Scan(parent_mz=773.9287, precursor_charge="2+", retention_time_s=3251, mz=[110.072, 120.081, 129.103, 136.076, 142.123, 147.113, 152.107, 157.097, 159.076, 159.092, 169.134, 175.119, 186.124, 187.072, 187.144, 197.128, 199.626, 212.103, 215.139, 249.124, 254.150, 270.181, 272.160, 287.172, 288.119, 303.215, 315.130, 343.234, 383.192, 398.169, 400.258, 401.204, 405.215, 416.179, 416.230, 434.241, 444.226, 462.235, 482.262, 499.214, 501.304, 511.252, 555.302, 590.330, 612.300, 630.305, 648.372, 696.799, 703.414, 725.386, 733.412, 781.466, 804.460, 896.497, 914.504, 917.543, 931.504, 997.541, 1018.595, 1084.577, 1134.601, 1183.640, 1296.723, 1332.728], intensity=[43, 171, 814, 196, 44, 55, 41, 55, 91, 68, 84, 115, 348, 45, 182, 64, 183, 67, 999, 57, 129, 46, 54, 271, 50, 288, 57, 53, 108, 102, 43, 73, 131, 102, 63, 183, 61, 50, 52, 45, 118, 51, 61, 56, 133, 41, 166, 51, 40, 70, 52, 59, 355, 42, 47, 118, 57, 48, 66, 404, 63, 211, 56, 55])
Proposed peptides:
* LTGEQTIGVFTGKPV: 99%
Molecular formula: C70H115N17O22 | Calculated mass: 1545.8403 Da | Cleavages seen: 11 of 14 | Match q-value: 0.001 | Peptide ends: one end was not made by the enzyme
Annotated peaks: Imm-F at 120.08 | a2 at 187.14 | b2-H2O at 197.13 | b2 at 215.14 | b3-H2O at 254.15 | internal IGV at 270.18 | b3 at 272.16 | internal TGK at 287.17 | internal TGE at 288.12 | internal GEQ at 315.13 | y3 at 343.23 | b4-H2O at 383.19 | y4 at 400.26 | b4 at 401.20 | internal GVFT at 405.22 | internal TGEQ at 416.18 | internal FTGK at 434.24 | y5 at 501.30 | b5-H2O at 511.25 | b6-H2O at 612.30 | b6 at 630.31 | y6 at 648.37 | b7-H2O at 725.39 | y8 at 804.46 | y9 at 917.54 | y10 at 1018.60 | b13 at 1332.73

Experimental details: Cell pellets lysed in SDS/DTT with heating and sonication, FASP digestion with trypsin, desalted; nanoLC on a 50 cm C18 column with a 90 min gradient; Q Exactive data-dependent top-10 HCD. The sample: organism: Treponema phagedenis; material: cell pellet. Digestion: trypsin. The experiment used Q Exactive as its mass spectrometer.